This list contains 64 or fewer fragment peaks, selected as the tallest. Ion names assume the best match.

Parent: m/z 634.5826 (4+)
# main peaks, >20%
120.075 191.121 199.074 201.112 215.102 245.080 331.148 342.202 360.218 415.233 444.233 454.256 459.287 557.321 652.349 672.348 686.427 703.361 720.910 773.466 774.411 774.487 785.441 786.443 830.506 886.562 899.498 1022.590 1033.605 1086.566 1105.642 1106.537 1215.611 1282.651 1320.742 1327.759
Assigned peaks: {"DE internal": 245.080, "b3": 331.148, "b4": 444.233, "b5": 557.321, "y12-NH3++": 652.349, "b6": 672.348, "y6": 686.427, "y7": 773.466, "b7": 785.441, "y8": 886.562, "y9": 1033.605, "b10": 1086.566, "b11": 1215.611, "y12": 1320.742}
Best candidate: MAQLLDLSVDESEAFLSNLVVNK
Confidence: 0.99
PTMs: none | Explained intensity: 48% | Taxon: Homo sapiens | Observed mass: 2534.301 Da

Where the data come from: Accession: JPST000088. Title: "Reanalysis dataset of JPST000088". Taxon: Homo sapiens. Raw data were re-searched with three search engines and a combined score under target-decoy FDR control. Runs are repeated analyses of the same fibroblast line, with no experimental groups. Protease used: trypsin. Instrument = TripleTOF 5600.